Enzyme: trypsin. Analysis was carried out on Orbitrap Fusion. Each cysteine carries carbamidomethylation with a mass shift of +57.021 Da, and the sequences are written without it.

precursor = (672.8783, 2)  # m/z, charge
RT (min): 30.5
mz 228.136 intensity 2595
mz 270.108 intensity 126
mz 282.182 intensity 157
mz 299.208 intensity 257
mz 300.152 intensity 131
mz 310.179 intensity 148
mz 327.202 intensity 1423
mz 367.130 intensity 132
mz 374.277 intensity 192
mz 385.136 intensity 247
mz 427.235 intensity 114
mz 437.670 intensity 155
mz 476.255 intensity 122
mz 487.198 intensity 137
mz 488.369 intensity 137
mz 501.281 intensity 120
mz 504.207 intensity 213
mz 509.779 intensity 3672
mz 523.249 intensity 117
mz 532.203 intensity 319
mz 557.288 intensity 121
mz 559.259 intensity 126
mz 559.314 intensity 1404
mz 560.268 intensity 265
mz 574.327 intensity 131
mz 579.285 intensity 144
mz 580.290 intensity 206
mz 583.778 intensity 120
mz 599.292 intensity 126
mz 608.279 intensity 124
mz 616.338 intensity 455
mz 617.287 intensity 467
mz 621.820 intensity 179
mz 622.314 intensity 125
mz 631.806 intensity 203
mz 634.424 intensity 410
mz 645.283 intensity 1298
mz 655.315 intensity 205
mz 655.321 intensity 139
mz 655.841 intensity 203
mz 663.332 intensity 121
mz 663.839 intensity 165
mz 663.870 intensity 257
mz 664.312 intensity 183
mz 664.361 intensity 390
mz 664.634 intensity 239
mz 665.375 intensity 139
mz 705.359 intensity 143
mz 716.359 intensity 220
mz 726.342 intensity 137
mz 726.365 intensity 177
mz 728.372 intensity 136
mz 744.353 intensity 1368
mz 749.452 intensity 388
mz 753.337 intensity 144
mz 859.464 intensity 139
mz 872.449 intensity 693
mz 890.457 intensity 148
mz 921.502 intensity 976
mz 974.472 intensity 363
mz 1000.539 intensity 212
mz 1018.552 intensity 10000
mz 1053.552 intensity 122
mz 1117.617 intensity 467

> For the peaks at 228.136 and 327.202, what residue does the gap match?
The peaks are 99.066 apart, matching valine (V) with residue mass 99.068.

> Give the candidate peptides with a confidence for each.
1. INVPGDDFLVKK (99%)

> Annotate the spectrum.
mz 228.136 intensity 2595 [b2]
mz 270.108 intensity 126 [int. PGD]
mz 282.182 intensity 157 [?]
mz 299.208 intensity 257 [a3]
mz 300.152 intensity 131 [?]
mz 310.179 intensity 148 [b3-NH3]
mz 327.202 intensity 1423 [b3]
mz 367.130 intensity 132 [?]
mz 374.277 intensity 192 [y3]
mz 385.136 intensity 247 [int. PGDD]
mz 427.235 intensity 114 [?]
mz 437.670 intensity 155 [?]
mz 476.255 intensity 122 [?]
mz 487.198 intensity 137 [?]
mz 488.369 intensity 137 [?]
mz 501.281 intensity 120 [?]
mz 504.207 intensity 213 [?]
mz 509.779 intensity 3672 [y9(2+)]
mz 523.249 intensity 117 [?]
mz 532.203 intensity 319 [int. PGDDF]
mz 557.288 intensity 121 [?]
mz 559.259 intensity 126 [?]
mz 559.314 intensity 1404 [y10(2+)]
mz 560.268 intensity 265 [?]
mz 574.327 intensity 131 [?]
mz 579.285 intensity 144 [b6-NH3]
mz 580.290 intensity 206 [?]
mz 583.778 intensity 120 [?]
mz 599.292 intensity 126 [?]
mz 608.279 intensity 124 [?]
mz 616.338 intensity 455 [y11(2+)]
mz 617.287 intensity 467 [?]
mz 621.820 intensity 179 [?]
mz 622.314 intensity 125 [?]
mz 631.806 intensity 203 [?]
mz 634.424 intensity 410 [y5]
mz 645.283 intensity 1298 [int. PGDDFL]
mz 655.315 intensity 205 [?]
mz 655.321 intensity 139 [?]
mz 655.841 intensity 203 [?]
mz 663.332 intensity 121 [?]
mz 663.839 intensity 165 [?]
mz 663.870 intensity 257 [precursor-H2O(2+)]
mz 664.312 intensity 183 [?]
mz 664.361 intensity 390 [precursor-NH3(2+)]
mz 664.634 intensity 239 [?]
mz 665.375 intensity 139 [?]
mz 705.359 intensity 143 [?]
mz 716.359 intensity 220 [?]
mz 726.342 intensity 137 [?]
mz 726.365 intensity 177 [?]
mz 728.372 intensity 136 [?]
mz 744.353 intensity 1368 [?]
mz 749.452 intensity 388 [y6]
mz 753.337 intensity 144 [?]
mz 859.464 intensity 139 [?]
mz 872.449 intensity 693 [?]
mz 890.457 intensity 148 [?]
mz 921.502 intensity 976 [y8]
mz 974.472 intensity 363 [?]
mz 1000.539 intensity 212 [y9-H2O]
mz 1018.552 intensity 10000 [y9]
mz 1053.552 intensity 122 [?]
mz 1117.617 intensity 467 [y10]

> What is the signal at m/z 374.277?
The peak at m/z 374.277 is assigned to y3, which represents the last 3 residues (VKK), charge 1+.

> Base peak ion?
That's y9 at m/z 1018.552, in other words the last 9 residues (PGDDFLVKK), charge 1+.

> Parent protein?
Sigma 54 modulation protein/ribosomal protein S30EA (yvyD, A0A1G5KGU1, Flavobacterium anhuiense), residues 58 to 69.